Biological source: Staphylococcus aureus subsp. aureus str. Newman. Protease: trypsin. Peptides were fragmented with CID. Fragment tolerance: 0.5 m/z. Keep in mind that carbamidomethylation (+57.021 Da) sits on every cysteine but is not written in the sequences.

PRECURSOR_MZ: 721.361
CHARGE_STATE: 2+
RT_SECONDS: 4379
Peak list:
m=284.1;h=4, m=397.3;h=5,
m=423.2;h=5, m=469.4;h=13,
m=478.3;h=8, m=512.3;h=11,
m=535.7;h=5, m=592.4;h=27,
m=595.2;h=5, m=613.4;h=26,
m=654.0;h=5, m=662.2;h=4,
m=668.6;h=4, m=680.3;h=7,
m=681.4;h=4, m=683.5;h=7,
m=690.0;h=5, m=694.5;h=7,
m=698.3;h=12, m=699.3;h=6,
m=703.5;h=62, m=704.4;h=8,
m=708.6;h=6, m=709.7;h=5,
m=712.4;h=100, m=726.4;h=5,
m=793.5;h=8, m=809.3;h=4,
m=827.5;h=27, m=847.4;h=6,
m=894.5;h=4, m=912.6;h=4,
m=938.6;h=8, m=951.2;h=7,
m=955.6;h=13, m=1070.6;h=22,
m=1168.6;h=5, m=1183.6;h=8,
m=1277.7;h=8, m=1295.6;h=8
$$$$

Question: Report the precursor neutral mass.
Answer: From (m/z − 1.00728) × 2 we get 1440.707 Da.

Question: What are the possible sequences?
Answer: EELDQTLTDLHK
P(correct): 99%
Alternative assignments: none in contention

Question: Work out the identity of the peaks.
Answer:
284.1  y2
397.3  y3
469.4  y8-H2O(2+) or b4-H2O
478.3  y8(2+)
512.3  y4
535.7  y9(2+)
592.4  y10(2+)
595.2  y5-H2O
613.4  y5
698.3  b6-H2O
712.4  precursor-H2O(2+)
726.4  y6
827.5  y7
912.6  b8-H2O
938.6  y8-NH3
955.6  y8
1070.6  y9
1183.6  y10
1277.7  b11-H2O
1295.6  b11

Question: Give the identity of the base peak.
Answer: The peak at m/z 712.4 is assigned to precursor-H2O(2+), which represents the whole peptide after loss of water.

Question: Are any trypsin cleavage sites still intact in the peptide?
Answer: Missed sites: 0.

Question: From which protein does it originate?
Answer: 5-methyltetrahydropteroyltriglutamate--homocysteine methyltransferase (metE, A6QE38), residues 35 to 46.

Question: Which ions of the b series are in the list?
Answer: b11.